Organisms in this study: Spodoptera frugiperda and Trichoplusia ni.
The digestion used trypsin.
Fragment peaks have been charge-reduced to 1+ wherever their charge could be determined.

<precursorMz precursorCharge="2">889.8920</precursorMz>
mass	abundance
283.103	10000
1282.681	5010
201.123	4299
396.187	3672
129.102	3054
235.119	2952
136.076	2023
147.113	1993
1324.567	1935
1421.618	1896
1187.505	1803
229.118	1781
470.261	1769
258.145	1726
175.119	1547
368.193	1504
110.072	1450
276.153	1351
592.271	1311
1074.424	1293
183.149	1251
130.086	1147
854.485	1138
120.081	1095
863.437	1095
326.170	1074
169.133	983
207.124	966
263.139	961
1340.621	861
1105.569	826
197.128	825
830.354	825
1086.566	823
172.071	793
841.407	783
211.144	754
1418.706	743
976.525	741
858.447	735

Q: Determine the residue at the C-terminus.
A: Lysine [K].

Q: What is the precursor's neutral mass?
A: 1777.769 Da; that is (m/z − 1.00728) times 2.

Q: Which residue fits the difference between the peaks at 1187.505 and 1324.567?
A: Gap of 137.062 observed, consistent with residue mass 137.059 for histidine (H).

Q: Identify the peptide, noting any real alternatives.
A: DLEPHIEDFYEDEK
P(correct): 99%
Competing matches: none

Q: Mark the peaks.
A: y(1) +K = 147.113, y(2) +E = 276.153, y(6) = 830.354, y(8) +ED = 1074.424, y(9) +I = 1187.505, y(10) +H = 1324.567, y(11) +P = 1421.618, b(2) +DL = 229.118, b(5) +EPH = 592.271, y(1)-18 = 129.102, y(1)-17 = 130.086, y(2)-18 = 258.145, a(2) = 201.123, imm(H) = 110.072, imm(F) = 120.081, imm(Y) = 136.076

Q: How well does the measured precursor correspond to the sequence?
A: The calculated m/z comes out at 889.8914, for an error of +0.7 ppm.

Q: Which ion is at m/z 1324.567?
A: Peak at m/z 1324.567, assigned y(10): the last 10 residues (HIEDFYEDEK), charge 1+.

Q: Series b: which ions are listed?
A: b2 and b5.